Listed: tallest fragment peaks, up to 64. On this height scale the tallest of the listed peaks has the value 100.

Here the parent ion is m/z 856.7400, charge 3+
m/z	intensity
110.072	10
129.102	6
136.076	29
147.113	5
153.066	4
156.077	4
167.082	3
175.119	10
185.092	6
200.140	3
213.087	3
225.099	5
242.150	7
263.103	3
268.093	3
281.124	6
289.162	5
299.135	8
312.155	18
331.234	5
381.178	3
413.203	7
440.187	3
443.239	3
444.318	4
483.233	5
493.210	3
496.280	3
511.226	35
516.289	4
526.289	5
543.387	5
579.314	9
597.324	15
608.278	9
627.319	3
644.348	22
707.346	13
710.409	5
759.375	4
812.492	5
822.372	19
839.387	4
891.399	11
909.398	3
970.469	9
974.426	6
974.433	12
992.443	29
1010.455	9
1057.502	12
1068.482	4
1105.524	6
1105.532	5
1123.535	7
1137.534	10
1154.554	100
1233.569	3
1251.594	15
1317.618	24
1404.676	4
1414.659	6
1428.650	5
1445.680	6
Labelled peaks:
m/z 1154.554: y10
m/z 511.226: b5
m/z 136.076: immonium Y
m/z 992.443: b10-H2O
m/z 1317.618: y11
m/z 644.348: y5
m/z 822.372: b8
m/z 312.155: int PVD
m/z 1251.594: b12
m/z 707.346: b7
m/z 1057.502: y9
m/z 891.399: b9-H2O
m/z 110.072: immonium H
m/z 175.119: y1
m/z 1137.534: y10-NH3
m/z 970.469: y8
m/z 608.278: b6
m/z 1010.455: b10
m/z 299.135: int PSN
m/z 1123.535: b11
m/z 242.150: int LQ
m/z 1414.659: b13
m/z 281.124: int PSN-H2O
m/z 1445.680: y12
m/z 185.092: int PS
m/z 1105.524: b11-H2O
m/z 225.099: b2
m/z 483.233: a5
m/z 289.162: y2
m/z 1428.650: y12-NH3
m/z 516.289: y4
m/z 759.375: y6
m/z 213.087: int PD
m/z 627.319: y5-NH3
m/z 440.187: b4
m/z 167.082: int PS-H2O
m/z 909.398: b9
m/z 493.210: b5-H2O
Top candidate: HSTNAPVDSTLQYPSNPDQNLNR
How sure: confident, 99%
Runners-up: -
Modifications: none
Formula: C107H166N34O40
Precursor error: -0.7 ppm
Order not fixed by the main ion series: H1-S2, T3-N4, N16-P17, N20-L21

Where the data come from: Species in the dataset: Spodoptera frugiperda and Trichoplusia ni. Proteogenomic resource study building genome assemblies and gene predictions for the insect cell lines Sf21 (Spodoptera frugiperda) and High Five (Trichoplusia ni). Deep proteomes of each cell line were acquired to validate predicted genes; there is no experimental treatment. Conditions of this sample: strain: Sf21; material: cells; extract: tryptic peptides, high pH reversed-phase prefractionated; method: MaxQuant Andromeda peak list, HCD FTMS. Protease: trypsin. Peaks come from MaxQuant's processed lists, in which most multiply charged fragments are given as 1+.